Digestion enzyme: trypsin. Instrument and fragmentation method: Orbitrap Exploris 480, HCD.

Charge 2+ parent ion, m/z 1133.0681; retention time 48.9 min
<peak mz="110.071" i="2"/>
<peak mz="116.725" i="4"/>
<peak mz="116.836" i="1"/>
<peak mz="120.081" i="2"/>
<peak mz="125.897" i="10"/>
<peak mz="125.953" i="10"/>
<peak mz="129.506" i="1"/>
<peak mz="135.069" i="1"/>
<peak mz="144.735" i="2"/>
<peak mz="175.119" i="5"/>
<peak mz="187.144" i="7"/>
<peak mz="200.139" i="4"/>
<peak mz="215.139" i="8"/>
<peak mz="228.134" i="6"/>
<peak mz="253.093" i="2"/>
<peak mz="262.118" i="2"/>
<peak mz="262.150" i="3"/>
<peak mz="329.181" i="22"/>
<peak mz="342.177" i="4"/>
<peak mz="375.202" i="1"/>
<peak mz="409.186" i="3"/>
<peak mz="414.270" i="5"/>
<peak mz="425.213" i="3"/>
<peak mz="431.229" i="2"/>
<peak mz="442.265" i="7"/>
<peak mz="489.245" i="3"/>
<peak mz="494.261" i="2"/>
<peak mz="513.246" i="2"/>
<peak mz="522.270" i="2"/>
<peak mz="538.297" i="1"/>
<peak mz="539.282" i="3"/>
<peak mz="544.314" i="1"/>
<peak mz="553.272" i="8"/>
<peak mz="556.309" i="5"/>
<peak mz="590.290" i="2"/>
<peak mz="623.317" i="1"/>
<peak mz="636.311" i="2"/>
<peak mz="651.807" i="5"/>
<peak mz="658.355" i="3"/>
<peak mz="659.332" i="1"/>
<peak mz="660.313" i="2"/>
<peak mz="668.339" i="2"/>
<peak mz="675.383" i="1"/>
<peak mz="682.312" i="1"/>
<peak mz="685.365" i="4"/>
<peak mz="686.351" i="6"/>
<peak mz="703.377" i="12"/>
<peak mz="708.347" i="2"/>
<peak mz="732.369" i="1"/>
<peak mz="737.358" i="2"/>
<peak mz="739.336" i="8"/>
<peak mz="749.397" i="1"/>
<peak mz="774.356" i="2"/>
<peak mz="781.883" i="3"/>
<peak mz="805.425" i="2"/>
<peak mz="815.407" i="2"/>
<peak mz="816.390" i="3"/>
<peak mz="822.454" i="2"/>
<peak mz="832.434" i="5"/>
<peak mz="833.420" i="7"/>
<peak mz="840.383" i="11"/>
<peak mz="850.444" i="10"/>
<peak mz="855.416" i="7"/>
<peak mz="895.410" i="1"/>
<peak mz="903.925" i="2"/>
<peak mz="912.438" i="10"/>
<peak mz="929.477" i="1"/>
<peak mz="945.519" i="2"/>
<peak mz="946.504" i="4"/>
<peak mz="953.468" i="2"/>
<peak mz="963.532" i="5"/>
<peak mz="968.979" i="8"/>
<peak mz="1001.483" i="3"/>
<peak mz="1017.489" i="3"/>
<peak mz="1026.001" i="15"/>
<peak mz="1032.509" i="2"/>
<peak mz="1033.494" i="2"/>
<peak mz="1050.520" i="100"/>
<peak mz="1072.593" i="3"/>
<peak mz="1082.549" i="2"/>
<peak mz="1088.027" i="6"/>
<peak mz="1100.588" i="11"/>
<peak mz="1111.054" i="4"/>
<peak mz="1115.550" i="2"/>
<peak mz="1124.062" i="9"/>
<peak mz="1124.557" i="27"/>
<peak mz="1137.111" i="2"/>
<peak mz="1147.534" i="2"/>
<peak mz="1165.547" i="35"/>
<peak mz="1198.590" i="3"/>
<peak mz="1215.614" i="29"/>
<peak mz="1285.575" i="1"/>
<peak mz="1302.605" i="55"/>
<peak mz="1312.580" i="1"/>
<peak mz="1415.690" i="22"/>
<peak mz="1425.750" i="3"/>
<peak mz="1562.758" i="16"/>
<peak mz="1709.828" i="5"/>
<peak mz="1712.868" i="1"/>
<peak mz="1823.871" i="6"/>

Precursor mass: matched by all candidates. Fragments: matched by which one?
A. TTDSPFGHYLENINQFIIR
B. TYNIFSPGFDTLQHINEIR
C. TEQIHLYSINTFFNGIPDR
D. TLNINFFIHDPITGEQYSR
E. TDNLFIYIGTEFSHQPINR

D

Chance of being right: 99%
Peak annotations: 175.119: y1; 262.150: y2; 425.213: y3; 553.272: y4; 682.312: y5; 739.336: y6; 840.383: y7; 953.468: y8; 1050.520: y9; 1165.547: y10; 1302.605: y11; 651.807: y11^2; 1415.690: y12; 708.347: y12^2; 1562.758: y13; 781.883: y13^2; 1709.828: y14; 855.416: y14^2; 1823.871: y15; 912.438: y15^2; 968.979: y16^2; 1026.001: y17^2; 1082.549: y18^2; 215.139: b2; 329.181: b3; 442.265: b4; 556.309: b5; 703.377: b6; 850.444: b7; 963.532: b8; 1100.588: b9; 1215.614: b10; 1425.750: b12; 1712.868: b15; 1032.509: y9-H2O; 1033.494: y9-NH3; 1147.534: y10-H2O; 1285.575: y11-NH3; 903.925: y15-NH3^2; 1017.489: y17-NH3^2; 538.297: b5-H2O; 539.282: b5-NH3; 685.365: b6-H2O; 686.351: b6-NH3; 832.434: b7-H2O; 833.420: b7-NH3; 945.519: b8-H2O; 946.504: b8-NH3; 1198.590: b10-NH3; 187.144: a2; 414.270: a4; 675.383: a6; 822.454: a7; 1072.593: a9; 1124.062: p-H2O^2; 1124.557: p-NH3^2; 200.139: internal-LN-CO; 228.134: internal-LN; 253.093: internal-HD; 262.118: internal-NF; 342.177: internal-NIN; 375.202: internal-INF; 409.186: internal-NFF; 489.245: internal-NINF; 513.246: internal-FIHD; 522.270: internal-INFF; 110.071: immonium H; 120.081: immonium F